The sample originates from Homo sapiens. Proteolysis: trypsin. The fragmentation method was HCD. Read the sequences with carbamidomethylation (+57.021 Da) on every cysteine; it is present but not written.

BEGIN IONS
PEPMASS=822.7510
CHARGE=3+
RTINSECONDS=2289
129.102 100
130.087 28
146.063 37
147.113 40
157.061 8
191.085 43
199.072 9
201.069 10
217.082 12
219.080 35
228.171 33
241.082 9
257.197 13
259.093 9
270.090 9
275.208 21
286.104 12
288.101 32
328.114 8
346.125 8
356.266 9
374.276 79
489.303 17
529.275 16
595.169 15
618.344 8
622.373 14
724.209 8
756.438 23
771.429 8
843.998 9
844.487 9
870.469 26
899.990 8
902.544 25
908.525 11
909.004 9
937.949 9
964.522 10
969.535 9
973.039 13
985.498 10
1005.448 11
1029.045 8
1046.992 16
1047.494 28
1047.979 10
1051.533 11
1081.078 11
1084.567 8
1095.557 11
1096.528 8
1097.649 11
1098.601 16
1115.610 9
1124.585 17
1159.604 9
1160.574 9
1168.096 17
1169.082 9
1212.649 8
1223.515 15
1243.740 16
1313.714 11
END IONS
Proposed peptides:
1. MSSSEEESKIDLLDRKEDVKK, 99%
PTMs: none; Elemental formula: C102H176N28O40S; Mass error: -0.3 ppm; Share of listed intensity explained: 72%; Bonds covered: 13 of 20; Source protein: Tyrosine--tRNA ligase, cytoplasmic (YARS1, P54577); Residues: 223-243; Measured neutral mass: 2465.231 Da
Fragment annotation: {"y1-H2O+": 129.102, "y1-NH3+": 130.087, "y1+": 147.113, "a2+": 191.085, "internal SE-H2O": 199.072, "b2-H2O+": 201.069, "internal SE": 217.082, "b2+": 219.080, "internal VK": 228.171, "internal EE-H2O": 241.082, "y2-H2O+": 257.197, "internal EE": 259.093, "y2+": 275.208, "b3-H2O+": 288.101, "internal SEE-H2O": 328.114, "internal SEE": 346.125, "y3-H2O+": 356.266, "y3+": 374.276, "y4+": 489.303, "internal DRKE": 529.275, "y5+": 618.344, "y10++": 622.373, "y14++": 843.998, "y15-NH3++": 899.990, "y7+": 902.544, "y15++": 908.525, "y16-NH3++": 964.522, "y16++": 973.039, "y17-NH3++": 1029.045, "b18++": 1046.992, "b18++ isotope": 1047.494, "y18++": 1081.078, "b19++": 1096.528, "y19++": 1124.585, "y20-NH3++": 1159.604, "b20++": 1160.574, "y20++": 1168.096, "b11+": 1223.515, "y10+": 1243.740}